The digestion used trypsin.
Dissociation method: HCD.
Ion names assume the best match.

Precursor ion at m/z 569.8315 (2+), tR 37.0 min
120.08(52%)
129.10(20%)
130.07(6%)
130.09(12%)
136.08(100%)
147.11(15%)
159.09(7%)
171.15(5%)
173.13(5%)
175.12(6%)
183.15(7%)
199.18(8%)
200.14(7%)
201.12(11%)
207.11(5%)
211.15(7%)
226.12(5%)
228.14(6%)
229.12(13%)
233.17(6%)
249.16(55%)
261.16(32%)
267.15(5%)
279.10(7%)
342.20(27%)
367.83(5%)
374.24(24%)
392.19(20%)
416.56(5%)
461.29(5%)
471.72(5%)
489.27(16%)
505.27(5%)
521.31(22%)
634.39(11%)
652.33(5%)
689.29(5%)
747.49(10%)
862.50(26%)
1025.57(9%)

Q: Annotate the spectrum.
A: immonium F at 120.08, y1-H2O at 129.10, y1-NH3 at 130.09, immonium Y at 136.08, y1 at 147.11, internal-IN-CO at 200.14, internal-DI-CO at 201.12, internal-IN at 228.14, internal-DI at 229.12, a2 at 249.16, y2 at 261.16, internal-YD at 279.10, internal-DIL at 342.20, y3 at 374.24, b3 at 392.19, internal-DILF at 489.27, b4 at 505.27, y4 at 521.31, y5 at 634.39, y6 at 747.49, y7 at 862.50, y8 at 1025.57

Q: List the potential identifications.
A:
* LYDILFINK (prob. 0.99)